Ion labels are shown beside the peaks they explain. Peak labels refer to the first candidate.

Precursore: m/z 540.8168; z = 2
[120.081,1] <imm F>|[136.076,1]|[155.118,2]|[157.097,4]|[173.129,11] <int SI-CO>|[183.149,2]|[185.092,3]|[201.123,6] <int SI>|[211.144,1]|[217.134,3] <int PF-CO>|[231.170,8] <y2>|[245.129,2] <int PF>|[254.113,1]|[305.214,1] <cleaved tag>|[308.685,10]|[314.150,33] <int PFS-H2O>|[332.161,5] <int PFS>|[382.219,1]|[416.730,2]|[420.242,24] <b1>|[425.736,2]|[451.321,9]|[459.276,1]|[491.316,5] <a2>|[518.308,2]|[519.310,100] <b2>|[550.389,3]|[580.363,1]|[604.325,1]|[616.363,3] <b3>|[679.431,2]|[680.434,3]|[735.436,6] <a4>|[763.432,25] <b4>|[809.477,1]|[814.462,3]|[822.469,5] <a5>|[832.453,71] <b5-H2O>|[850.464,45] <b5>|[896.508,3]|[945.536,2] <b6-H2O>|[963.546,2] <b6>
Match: (tmtpro)-DVPFSIV
Posterior probability: 0.99
Modifications: a TMTpro tag on the N-terminus
Calculated mass: 1079.6188 Da
Precursor mass error: +0.3 ppm
Backbone bonds with an ion: 6 of 6
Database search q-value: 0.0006
From protein: Mitochondrial glutamate carrier 1 (Slc25a22, Q9D6M3)
Position in protein: 197-203
Peptide ends: one end was not made by the enzyme

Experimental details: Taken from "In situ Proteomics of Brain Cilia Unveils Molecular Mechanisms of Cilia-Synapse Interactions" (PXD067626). Sample organism: Mus musculus. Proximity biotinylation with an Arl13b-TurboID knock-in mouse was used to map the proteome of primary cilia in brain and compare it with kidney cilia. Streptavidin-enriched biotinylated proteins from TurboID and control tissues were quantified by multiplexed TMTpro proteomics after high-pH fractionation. Recorded for this sample: extract: streptavidin-enriched biotinylated proteins; fraction: fraction 6. The sample was digested using trypsin. Fragmentation technique: HCD.